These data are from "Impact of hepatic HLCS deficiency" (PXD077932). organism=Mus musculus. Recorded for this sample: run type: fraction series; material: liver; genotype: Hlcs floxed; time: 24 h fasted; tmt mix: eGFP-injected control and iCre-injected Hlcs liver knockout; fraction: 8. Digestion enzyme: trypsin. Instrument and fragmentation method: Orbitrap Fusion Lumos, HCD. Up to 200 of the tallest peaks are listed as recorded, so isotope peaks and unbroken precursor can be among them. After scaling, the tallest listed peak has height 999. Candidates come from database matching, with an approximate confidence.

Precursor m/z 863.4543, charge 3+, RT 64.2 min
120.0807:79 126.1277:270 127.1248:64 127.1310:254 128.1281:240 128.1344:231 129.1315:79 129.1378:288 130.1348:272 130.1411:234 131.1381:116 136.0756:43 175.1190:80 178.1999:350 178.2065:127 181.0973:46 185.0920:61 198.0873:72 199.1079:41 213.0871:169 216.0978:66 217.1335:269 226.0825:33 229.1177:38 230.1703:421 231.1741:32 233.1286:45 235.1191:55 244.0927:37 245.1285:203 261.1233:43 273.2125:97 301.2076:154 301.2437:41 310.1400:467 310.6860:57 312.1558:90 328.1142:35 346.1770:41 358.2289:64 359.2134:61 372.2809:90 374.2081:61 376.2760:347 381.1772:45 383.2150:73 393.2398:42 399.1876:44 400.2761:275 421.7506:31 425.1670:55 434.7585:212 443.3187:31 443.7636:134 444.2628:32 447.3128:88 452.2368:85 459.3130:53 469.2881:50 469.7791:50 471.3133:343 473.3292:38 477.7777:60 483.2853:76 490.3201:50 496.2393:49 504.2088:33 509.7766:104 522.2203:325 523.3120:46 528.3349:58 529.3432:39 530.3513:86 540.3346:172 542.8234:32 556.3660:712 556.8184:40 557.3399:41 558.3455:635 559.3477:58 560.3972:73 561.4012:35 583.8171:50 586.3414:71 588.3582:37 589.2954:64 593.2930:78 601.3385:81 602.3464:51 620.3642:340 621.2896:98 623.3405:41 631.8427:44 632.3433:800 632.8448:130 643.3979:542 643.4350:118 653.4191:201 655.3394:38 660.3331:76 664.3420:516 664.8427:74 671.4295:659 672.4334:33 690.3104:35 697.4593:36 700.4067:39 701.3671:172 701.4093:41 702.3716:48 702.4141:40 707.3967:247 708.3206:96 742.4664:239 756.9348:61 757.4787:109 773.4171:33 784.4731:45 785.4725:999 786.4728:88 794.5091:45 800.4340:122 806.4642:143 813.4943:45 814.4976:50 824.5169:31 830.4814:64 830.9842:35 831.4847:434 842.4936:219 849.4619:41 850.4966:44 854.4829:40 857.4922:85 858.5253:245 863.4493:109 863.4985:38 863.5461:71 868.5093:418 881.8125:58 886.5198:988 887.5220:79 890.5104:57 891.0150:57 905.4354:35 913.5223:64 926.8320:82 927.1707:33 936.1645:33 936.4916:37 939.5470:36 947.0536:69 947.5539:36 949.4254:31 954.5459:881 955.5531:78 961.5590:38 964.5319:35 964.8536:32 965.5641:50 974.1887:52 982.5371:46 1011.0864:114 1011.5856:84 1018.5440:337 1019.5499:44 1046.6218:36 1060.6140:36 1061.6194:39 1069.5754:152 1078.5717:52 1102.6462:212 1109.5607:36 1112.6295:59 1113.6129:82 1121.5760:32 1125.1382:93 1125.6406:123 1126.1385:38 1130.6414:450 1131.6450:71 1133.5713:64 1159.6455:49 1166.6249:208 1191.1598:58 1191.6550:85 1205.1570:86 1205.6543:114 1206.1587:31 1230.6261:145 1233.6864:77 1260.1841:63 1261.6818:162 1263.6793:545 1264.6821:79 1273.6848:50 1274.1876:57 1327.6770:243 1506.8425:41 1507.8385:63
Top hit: [TMT6plex]-AVASLNTPFMPPDPDVSPM[Oxidation]K[TMT6plex] [99%]
Formula: C110[13C]8H188N24[15N]2O34S2; Precursor error: -0.8 ppm; Intensity explained: 72%; From protein: Bifunctional epoxide hydrolase 2 (Ephx2, P34914); Order taken from the database: P8-F9, P14-D15
Fragment matches: 120.0807 (imm. F), 126.1277 (reporter), 127.1248 (reporter), 127.1310 (reporter), 128.1281 (reporter), 128.1344 (reporter), 129.1315 (reporter), 129.1378 (reporter), 130.1348 (reporter), 130.1411 (reporter), 131.1381 (reporter), 181.0973 (internal-TP-H2O), 185.0920 (internal-SP), 198.0873 (internal-NT-H2O), 199.1079 (internal-TP), 213.0871 (internal-PD), 216.0978 (internal-NT), 217.1335 (internal-PF-CO), 230.1703 (whole tag), 231.1741 (whole tag isotope), 245.1285 (internal-PF), 273.2125 (a1+), 301.2076 (b1+), 310.1400 (internal-PPD), 310.6860 (y3++), 312.1558 (internal-PDV), 328.1142 (internal-DPD), 346.1770 (internal-TPF), 372.2809 (a2+), 376.2760 (y1+), 399.1876 (internal-PDVS), 400.2761 (b2+), 425.1670 (internal-PDPD), 443.3187 (a3+), 459.3130 (y2-CH4SO+), 471.3133 (b3+), 477.7777 (y7-CH4SO++), 496.2393 (internal-PDVSP), 509.7766 (y7++), 522.2203 (internal-PPDPD), 523.3120 (y2+), 530.3513 (a4+), 540.3346 (b4-H2O+), 556.3660 (y3-CH4SO+), 558.3455 (b4+), 559.3477 (b4+ isotope), 620.3642 (y3+), 621.2896 (internal-PPDPDV), 632.3433 (y10-CH4SO++), 632.8448 (y10-CH4SO++ isotope), 643.3979 (y4-CH4SO+), 643.4350 (a5+), 653.4191 (b5-H2O+), 655.3394 (y10-H2O++), 664.3420 (y10++), 664.8427 (y10++ isotope), 671.4295 (b5+), 672.4334 (b5+ isotope), 707.3967 (y4+), 742.4664 (y5-CH4SO+), 757.4787 (a6+), 785.4725 (b6+), 786.4728 (b6+ isotope), 806.4642 (y5+), 857.4922 (y6-CH4SO+), 858.5253 (a7+), 868.5093 (b7-H2O+), 886.5198 (b7+), 887.5220 (b7+ isotope), 954.5459 (y7-CH4SO+), 955.5531 (y7-CH4SO+ isotope), 965.5641 (b8-H2O+), 1018.5440 (y7+), 1019.5499 (y7+ isotope), 1069.5754 (y8-CH4SO+), 1102.6462 (a9+), 1112.6295 (b9-H2O+), 1113.6129 (b9-NH3+), 1130.6414 (b9+), 1131.6450 (b9+ isotope), 1133.5713 (y8+), 1166.6249 (y9-CH4SO+), 1230.6261 (y9+), 1233.6864 (a10+), 1261.6818 (b10+), 1263.6793 (y10-CH4SO+), 1264.6821 (y10-CH4SO+ isotope), 1327.6770 (y10+)
Likely also present: [TMT6plex]-LGQM[Oxidation]LSIQDDAFINPHLAK[TMT6plex], charge 3, m/z 862.48; its peaks: 447.3128 (y2+), 528.3349 (b3+), 560.3972 (y3+), 697.4593 (y4+), 794.5091 (y5+)